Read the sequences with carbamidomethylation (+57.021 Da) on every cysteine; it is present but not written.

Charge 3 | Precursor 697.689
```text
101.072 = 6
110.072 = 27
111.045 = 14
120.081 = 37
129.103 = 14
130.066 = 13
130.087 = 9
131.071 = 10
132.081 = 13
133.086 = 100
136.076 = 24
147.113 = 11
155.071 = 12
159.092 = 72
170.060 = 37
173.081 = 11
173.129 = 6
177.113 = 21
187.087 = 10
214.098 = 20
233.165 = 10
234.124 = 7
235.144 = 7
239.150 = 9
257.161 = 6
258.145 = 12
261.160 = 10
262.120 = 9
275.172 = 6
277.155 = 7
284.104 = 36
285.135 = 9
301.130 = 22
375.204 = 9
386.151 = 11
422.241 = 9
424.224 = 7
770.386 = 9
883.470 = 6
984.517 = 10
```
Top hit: WNFIYVFHTLGQYFQK (high, 90%)
Elemental formula: C105H139N23O23; Bond coverage: 7 of 15; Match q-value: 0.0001; Source protein: Transmembrane glycoprotein NMB (GPNMB, Q14956); Residues: 171-186; Species: Homo sapiens; Measured neutral mass: 2090.045 Da
Labelled peaks:
imm(W) 159.09
imm(F) 120.08
b_2-17 284.10
imm(H) 110.07
imm(Y) 136.08
b_2 301.13
y_1-18 129.10
y_2-17 258.15
y_1 147.11
int(FI-28) 233.17
int(FI) 261.16
y_8 984.52
y_1-17 130.09
y_6 770.39
int(FH) 285.14
int(NF) 262.12
y_3 422.24
int(NFI) 375.20
int(NF-28) 234.12
int(IY) 277.16
int(FIY) 424.22
y_2 275.17
y_7 883.47
y_2-18 257.16
imm(Q) 101.07

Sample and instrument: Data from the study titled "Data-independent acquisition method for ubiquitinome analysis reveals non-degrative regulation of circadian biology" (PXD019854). Sample source (organism): Homo sapiens. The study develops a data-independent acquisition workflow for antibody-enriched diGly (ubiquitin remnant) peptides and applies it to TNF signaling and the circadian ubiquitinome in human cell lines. Sample conditions: strain: U2OS; material: cells; treatment: MG132 (proteasome inhibitor); dose: 10 µM; time: 4 h; medium: DMEM with 10% fetal bovine serum; extract: diGly (K-ε-GG) antibody enrichment; fraction: pool P1. Digestion enzyme: trypsin. Fragment spectra were generated by HCD and measured on Q Exactive.